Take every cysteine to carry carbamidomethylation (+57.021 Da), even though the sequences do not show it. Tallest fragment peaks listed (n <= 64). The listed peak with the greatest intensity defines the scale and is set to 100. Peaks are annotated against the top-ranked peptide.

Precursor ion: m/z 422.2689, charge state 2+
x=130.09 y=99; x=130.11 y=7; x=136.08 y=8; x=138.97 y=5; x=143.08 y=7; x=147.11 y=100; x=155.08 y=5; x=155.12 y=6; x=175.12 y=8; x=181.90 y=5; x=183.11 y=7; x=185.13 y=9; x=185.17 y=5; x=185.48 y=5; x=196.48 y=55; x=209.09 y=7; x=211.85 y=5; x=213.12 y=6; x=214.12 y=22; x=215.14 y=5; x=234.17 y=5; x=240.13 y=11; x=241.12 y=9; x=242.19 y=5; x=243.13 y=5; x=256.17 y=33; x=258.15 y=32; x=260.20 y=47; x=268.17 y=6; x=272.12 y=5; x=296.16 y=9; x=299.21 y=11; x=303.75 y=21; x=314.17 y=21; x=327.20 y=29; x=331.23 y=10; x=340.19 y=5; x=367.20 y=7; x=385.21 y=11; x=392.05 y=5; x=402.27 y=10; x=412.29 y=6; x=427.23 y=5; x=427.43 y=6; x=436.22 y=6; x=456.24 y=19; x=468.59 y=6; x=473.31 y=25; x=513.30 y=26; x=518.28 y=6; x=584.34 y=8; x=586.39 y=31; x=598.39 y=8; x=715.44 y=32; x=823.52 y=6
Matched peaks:
147.11: y1
260.20: y2
331.23: y3
402.27: y4
473.31: y5
586.39: y6
715.44: y7
258.15: b2
513.30: b5
584.34: b6
130.09: y1-17
242.19: y2-18
240.13: b2-18
241.12: b2-17
213.12: b4-17(2+)
143.08: internal AA
185.13: internal LA
214.12: internal AAA
215.14: internal EL-28
243.13: internal EL
256.17: internal LAA
296.16: internal ELA-18
314.17: internal ELA
327.20: internal LAAA
385.21: internal ELAA
Best match: KELAAALK [99%]
Modifications: none
Calculated monoisotopic mass: 842.5226 Da
Precursor mass error: +0.8 ppm
Explained intensity: 70%

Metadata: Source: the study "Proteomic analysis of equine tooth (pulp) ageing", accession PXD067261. The analysed material came from Equus caballus. nanoLC C18 90-min gradient, Q Exactive HF data-dependent top-16 HCD, label-free quantification. Sample details: material: dental pulp of cheek tooth; extract: guanidine hydrochloride extract. The digesting enzyme was trypsin. The instrument in this experiment was Q Exactive HF.